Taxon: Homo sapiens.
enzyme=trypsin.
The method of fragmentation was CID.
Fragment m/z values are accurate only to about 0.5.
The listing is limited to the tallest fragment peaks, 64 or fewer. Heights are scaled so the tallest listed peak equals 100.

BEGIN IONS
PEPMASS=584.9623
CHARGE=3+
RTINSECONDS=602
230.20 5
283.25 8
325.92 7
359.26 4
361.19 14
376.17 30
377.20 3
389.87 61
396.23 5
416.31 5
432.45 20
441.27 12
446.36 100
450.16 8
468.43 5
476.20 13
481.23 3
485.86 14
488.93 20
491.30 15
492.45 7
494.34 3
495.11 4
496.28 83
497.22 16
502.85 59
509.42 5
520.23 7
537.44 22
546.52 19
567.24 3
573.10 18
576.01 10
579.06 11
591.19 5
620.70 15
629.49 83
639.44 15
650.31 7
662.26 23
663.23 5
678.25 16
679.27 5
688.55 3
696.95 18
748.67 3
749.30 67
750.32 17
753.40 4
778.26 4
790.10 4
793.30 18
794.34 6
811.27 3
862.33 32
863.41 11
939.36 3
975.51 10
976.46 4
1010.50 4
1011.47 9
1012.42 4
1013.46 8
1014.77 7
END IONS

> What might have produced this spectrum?
(+229.16)-EHPGQLLSADDGER (confidence 0.99)

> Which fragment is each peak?
359.26 b1
361.19 y3
389.87 b5^2
446.36 b6^2
476.20 y4
496.28 b2
497.22 b2 isotope
502.85 b7^2
537.44 b8-H2O^2
546.52 b8^2
579.06 parent-H2O^3
591.19 y5
629.49 y12^2
639.44 b10^2
650.31 b4
662.26 y6
663.23 y6 isotope
696.95 b11^2
749.30 y7
750.32 y7 isotope
778.26 b5
790.10 b13^2
862.33 y8
863.41 y8 isotope
975.51 y9
976.46 y9 isotope

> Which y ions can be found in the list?
y3, y4, y5, y6, y7, y8, y9 and y12.

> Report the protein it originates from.
Protein naked cuticle homolog 2 (NKD2, Q969F2), residues 79 to 92.